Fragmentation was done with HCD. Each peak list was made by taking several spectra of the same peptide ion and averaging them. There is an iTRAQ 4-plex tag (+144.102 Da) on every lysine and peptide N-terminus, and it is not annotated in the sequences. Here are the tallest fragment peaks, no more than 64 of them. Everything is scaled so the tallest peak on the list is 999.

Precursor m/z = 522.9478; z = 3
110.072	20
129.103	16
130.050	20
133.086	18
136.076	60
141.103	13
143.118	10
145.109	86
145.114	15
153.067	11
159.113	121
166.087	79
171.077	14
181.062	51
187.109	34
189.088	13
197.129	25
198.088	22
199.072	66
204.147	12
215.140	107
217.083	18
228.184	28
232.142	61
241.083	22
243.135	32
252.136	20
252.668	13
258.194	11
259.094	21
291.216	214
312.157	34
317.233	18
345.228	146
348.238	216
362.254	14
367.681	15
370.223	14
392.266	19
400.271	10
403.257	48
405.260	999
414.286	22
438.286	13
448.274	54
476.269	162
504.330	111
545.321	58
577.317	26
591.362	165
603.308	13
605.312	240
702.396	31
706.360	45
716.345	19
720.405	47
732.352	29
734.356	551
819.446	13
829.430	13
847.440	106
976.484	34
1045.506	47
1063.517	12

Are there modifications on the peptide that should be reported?
No, nothing to report.

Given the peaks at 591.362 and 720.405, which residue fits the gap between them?
Difference 129.043, in line with glutamate (E) (residue mass 129.043).

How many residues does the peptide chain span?
Length: 12 residues.

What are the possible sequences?
SLMEEIESVGGK 99%

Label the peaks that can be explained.
145.109 cleaved tag, 159.113 int(SV-CO), 187.109 int(SV), 189.088 int(ES-CO), 199.072 int(ES-H2O), 204.147 a1, 215.140 int(EI-CO), 217.083 int(ES), 232.142 b1, 241.083 int(EE-H2O), 243.135 int(EI), 252.668 y4 2+, 259.094 int(EE), 291.216 y1, 317.233 a2, 345.228 b2, 348.238 y2, 405.260 y3, 448.274 a3, 476.269 b3, 504.330 y4, 577.317 a4, 591.362 y5, 605.312 b4, 702.396 y6-H2O, 706.360 a5, 716.345 b5-H2O, 720.405 y6, 734.356 b5, 819.446 a6, 829.430 b6-H2O, 847.440 b6, 976.484 b7, 1045.506 b8-H2O, 1063.517 b8

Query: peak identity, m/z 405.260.
m/z 405.260 is identified as y3, representing the last 3 residues (GGK), charge 1+.

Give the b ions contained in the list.
b1, b2, b3, b4, b5, b6, b7 and b8.